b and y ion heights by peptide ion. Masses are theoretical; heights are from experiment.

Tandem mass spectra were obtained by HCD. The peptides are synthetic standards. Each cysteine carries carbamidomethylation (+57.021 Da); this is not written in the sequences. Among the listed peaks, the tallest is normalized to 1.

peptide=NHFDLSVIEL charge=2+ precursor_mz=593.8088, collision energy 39
mz[132.102]=0.46 y1;
mz[252.109]=1.00 b2;
mz[261.145]=0.07 y2;
mz[357.664]=0.01 b6++;
mz[374.229]=0.01 y3;
mz[399.178]=0.48 b3;
mz[514.204]=0.70 b4;
mz[627.289]=0.57 b5;
mz[714.321]=0.57 b6;
mz[813.389]=0.25 b7;
mz[926.473]=0.04 b8

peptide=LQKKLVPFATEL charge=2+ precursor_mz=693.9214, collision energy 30
mz[132.102]=0.05 y1;
mz[242.150]=0.46 b2;
mz[261.145]=0.15 y2;
mz[362.192]=0.20 y3;
mz[370.245]=0.04 b3;
mz[433.229]=0.06 y4;
mz[477.810]=0.06 b8++;
mz[498.340]=0.07 b4;
mz[509.303]=0.02 y9++;
mz[513.329]=0.17 b9++;
mz[563.853]=0.42 b10++;
mz[611.424]=0.18 b5;
mz[628.374]=0.52 b11++;
mz[637.379]=0.04 y11++;
mz[677.350]=0.66 y6;
mz[710.492]=1.00 b6;
mz[776.419]=0.08 y7;
mz[807.545]=0.04 b7;
mz[954.614]=0.13 b8;
mz[1017.598]=0.04 y9;
mz[1025.651]=0.38 b9;
mz[1126.698]=0.20 b10;
mz[1145.693]=0.13 y10

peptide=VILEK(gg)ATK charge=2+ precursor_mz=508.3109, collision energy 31
mz[147.113]=0.03 y1;
mz[213.160]=0.31 b2;
mz[248.160]=0.04 y2;
mz[319.198]=0.05 y3;
mz[326.244]=0.02 b3;
mz[402.235]=0.10 y6++;
mz[458.777]=0.04 y7++;
mz[561.336]=0.15 y4;
mz[690.378]=0.24 y5;
mz[803.462]=1.00 y6;
mz[916.546]=0.10 y7

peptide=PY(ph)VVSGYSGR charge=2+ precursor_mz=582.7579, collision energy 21
mz[175.119]=0.08 y1;
mz[232.140]=0.09 y2;
mz[319.172]=0.12 y3;
mz[341.090]=0.65 b2;
mz[440.158]=0.32 b3;
mz[482.236]=0.10 y4;
mz[539.227]=0.83 b4;
mz[626.289]=1.00 y6;
mz[725.358]=0.46 y7;
mz[824.426]=0.73 y8;
mz[846.343]=0.09 b7;
mz[1067.456]=0.10 y9

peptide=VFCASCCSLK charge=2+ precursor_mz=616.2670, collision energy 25
mz[147.113]=0.04 y1;
mz[247.144]=0.31 b2;
mz[260.197]=0.02 y2;
mz[347.229]=0.03 y3;
mz[407.175]=0.20 b3;
mz[478.212]=0.04 b4;
mz[493.199]=0.61 y8++;
mz[507.260]=0.03 y4;
mz[566.733]=0.38 y9++;
mz[667.290]=0.08 y5;
mz[754.322]=0.39 y6;
mz[825.359]=0.59 y7;
mz[985.390]=1.00 y8;
mz[1132.458]=0.07 y9

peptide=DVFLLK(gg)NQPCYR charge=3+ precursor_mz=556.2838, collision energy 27
mz[175.119]=0.06 y1;
mz[215.103]=0.34 b2;
mz[298.136]=0.11 y4++;
mz[338.182]=0.04 y2;
mz[362.171]=0.21 b3;
mz[475.255]=0.09 b4;
mz[498.213]=0.06 y3;
mz[540.256]=0.26 y7++;
mz[595.266]=1.00 y4;
mz[596.798]=0.50 y8++;
mz[653.340]=0.25 y9++;
mz[723.324]=0.13 y5;
mz[726.874]=0.57 y10++;
mz[830.477]=0.02 b6;
mz[837.367]=0.30 y6;
mz[1079.505]=0.11 y7;
mz[1192.589]=0.05 y8

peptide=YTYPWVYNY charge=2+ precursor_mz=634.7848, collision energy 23
mz[182.081]=0.96 y1;
mz[265.118]=0.19 b2;
mz[296.124]=0.76 y2;
mz[459.187]=0.89 y3;
mz[558.256]=0.17 y4;
mz[711.314]=0.21 b5;
mz[810.382]=1.00 b6;
mz[841.388]=0.50 y6;
mz[973.445]=0.37 b7;
mz[1004.451]=0.35 y7;
mz[1087.488]=0.38 b8

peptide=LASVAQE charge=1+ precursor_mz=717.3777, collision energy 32
mz[185.128]=0.43 b2;
mz[272.160]=1.00 b3;
mz[276.119]=0.45 y2;
mz[347.156]=0.45 y3;
mz[371.229]=0.49 b4;
mz[442.266]=0.27 b5